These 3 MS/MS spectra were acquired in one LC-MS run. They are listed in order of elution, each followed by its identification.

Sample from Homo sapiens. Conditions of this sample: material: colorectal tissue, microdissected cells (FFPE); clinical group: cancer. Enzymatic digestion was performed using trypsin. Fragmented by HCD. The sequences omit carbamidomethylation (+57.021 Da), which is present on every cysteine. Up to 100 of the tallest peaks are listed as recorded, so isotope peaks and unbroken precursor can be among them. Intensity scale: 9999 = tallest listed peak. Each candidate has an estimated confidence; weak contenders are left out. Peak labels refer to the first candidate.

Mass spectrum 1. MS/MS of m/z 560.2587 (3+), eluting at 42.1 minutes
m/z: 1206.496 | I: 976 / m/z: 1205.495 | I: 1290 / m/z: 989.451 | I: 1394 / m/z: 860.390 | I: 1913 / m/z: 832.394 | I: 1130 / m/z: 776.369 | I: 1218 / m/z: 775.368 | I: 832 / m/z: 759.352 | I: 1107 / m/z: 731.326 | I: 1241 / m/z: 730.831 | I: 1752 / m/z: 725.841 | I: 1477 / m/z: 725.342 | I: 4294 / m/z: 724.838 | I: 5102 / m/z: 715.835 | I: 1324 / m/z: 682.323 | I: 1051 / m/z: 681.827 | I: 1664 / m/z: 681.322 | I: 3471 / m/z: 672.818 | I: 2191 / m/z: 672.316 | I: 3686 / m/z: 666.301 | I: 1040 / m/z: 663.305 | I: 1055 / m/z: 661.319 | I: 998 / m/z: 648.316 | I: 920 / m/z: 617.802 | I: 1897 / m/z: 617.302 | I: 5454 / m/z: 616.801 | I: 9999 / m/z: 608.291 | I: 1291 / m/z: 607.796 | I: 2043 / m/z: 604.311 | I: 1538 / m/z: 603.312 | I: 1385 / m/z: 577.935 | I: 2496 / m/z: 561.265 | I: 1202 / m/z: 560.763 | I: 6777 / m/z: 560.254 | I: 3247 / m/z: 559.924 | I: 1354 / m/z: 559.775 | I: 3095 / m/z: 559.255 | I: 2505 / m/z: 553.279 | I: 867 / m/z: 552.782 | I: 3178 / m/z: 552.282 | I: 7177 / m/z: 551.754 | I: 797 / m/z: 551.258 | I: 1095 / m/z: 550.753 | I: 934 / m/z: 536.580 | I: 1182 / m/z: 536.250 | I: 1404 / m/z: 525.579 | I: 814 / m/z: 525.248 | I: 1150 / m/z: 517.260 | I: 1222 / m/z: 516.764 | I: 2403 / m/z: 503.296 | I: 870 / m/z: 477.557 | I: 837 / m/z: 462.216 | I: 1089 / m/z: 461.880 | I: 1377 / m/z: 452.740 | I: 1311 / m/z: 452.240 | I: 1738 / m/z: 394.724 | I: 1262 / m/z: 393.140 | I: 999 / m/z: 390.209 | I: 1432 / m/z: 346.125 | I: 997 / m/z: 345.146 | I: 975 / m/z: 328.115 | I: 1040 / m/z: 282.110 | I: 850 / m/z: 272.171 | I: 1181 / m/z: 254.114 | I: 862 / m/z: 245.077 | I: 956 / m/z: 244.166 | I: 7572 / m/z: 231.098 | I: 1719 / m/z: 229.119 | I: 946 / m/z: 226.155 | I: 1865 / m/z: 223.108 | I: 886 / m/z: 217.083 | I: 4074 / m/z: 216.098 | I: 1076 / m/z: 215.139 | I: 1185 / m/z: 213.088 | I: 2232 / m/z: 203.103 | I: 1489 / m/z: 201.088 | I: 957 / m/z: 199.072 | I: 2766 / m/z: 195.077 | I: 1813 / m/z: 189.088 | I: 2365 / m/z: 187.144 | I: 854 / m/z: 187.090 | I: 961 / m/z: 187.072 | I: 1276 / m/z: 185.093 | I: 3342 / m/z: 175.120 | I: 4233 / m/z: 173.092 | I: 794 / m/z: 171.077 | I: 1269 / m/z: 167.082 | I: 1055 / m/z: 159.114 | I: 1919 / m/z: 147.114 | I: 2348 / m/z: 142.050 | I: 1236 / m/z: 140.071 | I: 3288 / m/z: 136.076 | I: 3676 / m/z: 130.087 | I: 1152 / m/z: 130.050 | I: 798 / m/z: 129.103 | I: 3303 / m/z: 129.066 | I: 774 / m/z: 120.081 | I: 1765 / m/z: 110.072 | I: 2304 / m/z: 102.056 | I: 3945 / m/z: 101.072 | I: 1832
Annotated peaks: {"101.072": "imm. Q", "102.056": "a1", "129.103": "y1-H2O", "130.087": "y1-NH3", "136.076": "imm. Y", "147.114": "y1", "171.077": "int. TS-H2O", "173.092": "int. EA-CO", "189.088": "int. TS", "199.072": "int. SE-H2O", "201.088": "int. EA", "203.103": "a2", "213.088": "b2-H2O", "217.083": "int. SE", "226.155": "y2-H2O", "231.098": "b2", "244.166": "y2", "245.077": "int. ED", "328.115": "int. SEE-H2O", "346.125": "int. SEE", "394.724": "y6++", "452.240": "y7++", "452.740": "y7++ 13C", "516.764": "y8++", "552.282": "y9++", "552.782": "y9++ 13C", "553.279": "y9++ 13C2", "607.796": "y10-H2O++", "616.801": "y10++", "617.302": "y10++ 13C", "617.802": "y10++ 13C2", "672.316": "y11-H2O++", "672.818": "y11-H2O++ 13C", "681.322": "y11++", "681.827": "y11++ 13C", "682.323": "y11++ 13C2", "715.835": "y12-H2O++", "724.838": "y12++", "725.342": "y12++ 13C", "725.841": "y12++ 13C2", "775.368": "y13++"}
Interpretation: ETSEEAEDRPYQPK
Confidence: 99%

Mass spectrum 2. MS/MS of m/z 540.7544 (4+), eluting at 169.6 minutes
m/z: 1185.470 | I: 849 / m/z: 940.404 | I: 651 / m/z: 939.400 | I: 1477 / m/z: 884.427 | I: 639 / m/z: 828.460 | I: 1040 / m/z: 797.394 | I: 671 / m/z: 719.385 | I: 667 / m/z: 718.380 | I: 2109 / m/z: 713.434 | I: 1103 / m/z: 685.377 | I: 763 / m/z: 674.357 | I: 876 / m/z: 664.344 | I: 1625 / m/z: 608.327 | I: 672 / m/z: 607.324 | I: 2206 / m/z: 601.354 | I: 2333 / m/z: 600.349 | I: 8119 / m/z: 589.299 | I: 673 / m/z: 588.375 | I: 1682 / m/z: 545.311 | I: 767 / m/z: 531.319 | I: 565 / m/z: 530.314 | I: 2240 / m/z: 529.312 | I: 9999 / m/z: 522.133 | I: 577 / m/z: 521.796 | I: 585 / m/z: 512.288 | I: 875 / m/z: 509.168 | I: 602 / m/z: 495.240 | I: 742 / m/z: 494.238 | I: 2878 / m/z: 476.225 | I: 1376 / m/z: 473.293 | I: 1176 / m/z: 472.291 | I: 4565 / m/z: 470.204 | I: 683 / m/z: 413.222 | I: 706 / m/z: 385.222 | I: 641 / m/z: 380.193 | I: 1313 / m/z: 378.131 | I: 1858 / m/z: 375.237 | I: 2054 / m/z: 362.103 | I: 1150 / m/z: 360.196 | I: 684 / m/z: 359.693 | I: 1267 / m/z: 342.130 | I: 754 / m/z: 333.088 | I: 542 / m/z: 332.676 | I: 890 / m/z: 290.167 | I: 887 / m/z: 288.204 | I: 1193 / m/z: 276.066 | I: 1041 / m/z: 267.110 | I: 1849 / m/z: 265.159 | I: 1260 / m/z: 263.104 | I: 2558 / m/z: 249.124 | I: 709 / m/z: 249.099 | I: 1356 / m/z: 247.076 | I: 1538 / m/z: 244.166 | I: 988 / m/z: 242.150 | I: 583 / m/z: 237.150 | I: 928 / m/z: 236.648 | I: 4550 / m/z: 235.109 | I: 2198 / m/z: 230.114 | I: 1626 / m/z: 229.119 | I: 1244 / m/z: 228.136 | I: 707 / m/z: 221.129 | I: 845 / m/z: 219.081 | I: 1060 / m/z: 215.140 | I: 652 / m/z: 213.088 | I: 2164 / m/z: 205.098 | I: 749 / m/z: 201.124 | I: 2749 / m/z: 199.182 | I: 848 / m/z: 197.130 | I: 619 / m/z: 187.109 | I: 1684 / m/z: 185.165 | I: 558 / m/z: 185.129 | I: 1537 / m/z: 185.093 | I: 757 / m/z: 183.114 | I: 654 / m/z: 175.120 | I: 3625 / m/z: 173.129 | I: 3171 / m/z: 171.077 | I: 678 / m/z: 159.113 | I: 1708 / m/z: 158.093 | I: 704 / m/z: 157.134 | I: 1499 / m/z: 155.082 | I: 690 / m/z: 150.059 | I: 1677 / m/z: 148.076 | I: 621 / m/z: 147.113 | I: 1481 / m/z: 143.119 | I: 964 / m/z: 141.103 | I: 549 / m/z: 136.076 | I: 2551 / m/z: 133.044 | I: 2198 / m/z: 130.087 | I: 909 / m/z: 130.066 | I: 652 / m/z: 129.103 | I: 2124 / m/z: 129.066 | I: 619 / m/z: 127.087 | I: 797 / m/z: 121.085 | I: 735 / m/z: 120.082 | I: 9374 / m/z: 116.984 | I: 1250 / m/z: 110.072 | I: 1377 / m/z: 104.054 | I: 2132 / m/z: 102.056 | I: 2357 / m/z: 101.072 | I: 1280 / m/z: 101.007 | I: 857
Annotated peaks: {"101.072": "int. AG-CO", "102.056": "a1", "104.054": "imm. M", "110.072": "imm. H", "120.082": "imm. F", "121.085": "imm. F 13C", "127.087": "int. GP-CO", "129.066": "int. AG", "133.044": "imm. C(cam)", "155.082": "int. GP", "157.134": "int. IA-CO", "158.093": "y1-NH3", "173.129": "int. SI-CO", "175.120": "y1", "183.114": "int. SI-H2O", "185.093": "int. PS", "185.129": "int. IA", "201.124": "int. SI", "219.081": "int. DM-CO", "228.136": "y4-NH3++", "229.119": "int. DI", "235.109": "int. DF-CO", "236.648": "y4++", "237.150": "y4++ 13C", "242.150": "int. IAG", "247.076": "int. DM", "249.099": "b2-H2O", "263.104": "int. DF", "265.159": "y5++", "267.110": "b2", "276.066": "int. CD", "288.204": "y2", "332.676": "b6++", "333.088": "int. GCD", "362.103": "int. DMD", "375.237": "y3", "378.131": "int. DFD", "380.193": "b3", "470.204": "b8++", "472.291": "y4", "473.293": "y4 13C", "476.225": "b4-H2O", "494.238": "b4", "495.240": "b4 13C", "509.168": "int. DMDF", "512.288": "y5-NH3", "522.133": "int. CDMD", "529.312": "y5", "530.314": "y5 13C", "531.319": "y5 13C2", "600.349": "y6", "601.354": "y6 13C", "607.324": "b5", "608.327": "b5 13C", "664.344": "b6", "713.434": "y7", "828.460": "y8", "939.400": "b8", "940.404": "b8 13C", "1185.470": "b10"}
Interpretation: EHINLGCDMDFDIAGPSIR
Confidence: 99%

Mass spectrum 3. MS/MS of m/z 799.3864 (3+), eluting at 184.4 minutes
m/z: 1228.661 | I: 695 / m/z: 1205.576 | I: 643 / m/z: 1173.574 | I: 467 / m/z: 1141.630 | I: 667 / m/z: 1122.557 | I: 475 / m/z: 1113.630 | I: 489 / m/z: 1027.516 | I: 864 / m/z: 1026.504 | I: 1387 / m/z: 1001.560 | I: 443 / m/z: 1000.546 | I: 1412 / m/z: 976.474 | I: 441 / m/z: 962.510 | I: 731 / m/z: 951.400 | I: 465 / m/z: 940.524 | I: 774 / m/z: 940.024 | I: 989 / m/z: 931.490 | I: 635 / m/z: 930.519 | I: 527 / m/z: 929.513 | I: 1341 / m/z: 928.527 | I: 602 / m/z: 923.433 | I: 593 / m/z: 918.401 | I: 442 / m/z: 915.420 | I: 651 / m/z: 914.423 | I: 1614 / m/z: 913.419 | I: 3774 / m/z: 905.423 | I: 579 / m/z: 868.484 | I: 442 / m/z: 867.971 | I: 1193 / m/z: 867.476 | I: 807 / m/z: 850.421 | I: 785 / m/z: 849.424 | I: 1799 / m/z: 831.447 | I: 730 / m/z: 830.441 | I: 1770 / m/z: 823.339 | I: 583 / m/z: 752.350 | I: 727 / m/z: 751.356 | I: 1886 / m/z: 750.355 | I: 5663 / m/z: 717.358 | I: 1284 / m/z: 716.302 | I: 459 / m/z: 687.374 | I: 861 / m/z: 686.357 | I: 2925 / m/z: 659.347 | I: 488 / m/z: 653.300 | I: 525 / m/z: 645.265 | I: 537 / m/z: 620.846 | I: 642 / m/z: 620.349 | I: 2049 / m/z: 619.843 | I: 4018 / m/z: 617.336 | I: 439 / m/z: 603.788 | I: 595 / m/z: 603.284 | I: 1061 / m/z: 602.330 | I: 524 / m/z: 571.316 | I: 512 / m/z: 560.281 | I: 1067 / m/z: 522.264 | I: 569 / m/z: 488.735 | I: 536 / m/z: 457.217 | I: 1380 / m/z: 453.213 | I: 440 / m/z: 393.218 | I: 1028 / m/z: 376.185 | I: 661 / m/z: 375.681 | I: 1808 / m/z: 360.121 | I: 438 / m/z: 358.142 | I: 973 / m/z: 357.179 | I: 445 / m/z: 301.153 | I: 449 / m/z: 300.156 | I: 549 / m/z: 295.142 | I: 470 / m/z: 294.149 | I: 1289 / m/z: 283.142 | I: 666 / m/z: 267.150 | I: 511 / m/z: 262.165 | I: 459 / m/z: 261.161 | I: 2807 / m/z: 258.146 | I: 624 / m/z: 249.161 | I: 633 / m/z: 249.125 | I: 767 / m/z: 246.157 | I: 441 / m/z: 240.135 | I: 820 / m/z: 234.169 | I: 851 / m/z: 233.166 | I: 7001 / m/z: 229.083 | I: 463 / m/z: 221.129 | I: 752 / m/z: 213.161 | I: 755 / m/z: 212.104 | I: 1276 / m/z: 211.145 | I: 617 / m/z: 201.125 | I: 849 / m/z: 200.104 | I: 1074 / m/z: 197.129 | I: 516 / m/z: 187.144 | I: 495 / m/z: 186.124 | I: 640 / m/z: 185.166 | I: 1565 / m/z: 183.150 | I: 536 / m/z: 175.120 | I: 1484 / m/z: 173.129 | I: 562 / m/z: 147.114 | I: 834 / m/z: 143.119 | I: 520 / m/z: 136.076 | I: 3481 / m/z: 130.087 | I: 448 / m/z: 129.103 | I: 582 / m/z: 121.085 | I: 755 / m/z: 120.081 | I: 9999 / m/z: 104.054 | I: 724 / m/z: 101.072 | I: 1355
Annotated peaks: {"101.072": "imm. Q", "104.054": "imm. M", "120.081": "imm. F", "121.085": "imm. F 13C", "129.103": "y1-H2O", "130.087": "y1-NH3", "136.076": "imm. Y", "147.114": "y1", "173.129": "int. IS-CO", "200.104": "int. AQ", "201.125": "int. IS", "221.129": "int. TF-CO", "233.166": "a2", "234.169": "a2 13C", "240.135": "int. ISG-H2O", "249.125": "int. TF", "258.146": "int. ISG", "261.161": "b2", "262.165": "b2 13C", "283.142": "int. TAQ-H2O", "294.149": "y2", "301.153": "int. TAQ", "358.142": "int. PME", "375.681": "y6++", "376.185": "y6++ 13C", "393.218": "y3", "457.217": "y7++", "522.264": "y4", "653.300": "y5", "686.357": "y6-CH4SO", "750.355": "y6", "751.356": "y6 13C", "849.424": "y7-CH4SO", "850.421": "y7-CH4SO 13C", "905.423": "b10-H2O", "913.419": "y7", "914.423": "y7 13C", "915.420": "y7 13C2", "923.433": "b10", "962.510": "y8-CH4SO", "1026.504": "y8", "1027.516": "y8 13C", "1173.574": "y9", "1205.576": "b13-H2O"}
Interpretation: FISGSMAGATAQTFIYPMEVM[+15.9949]K
Confidence: 99%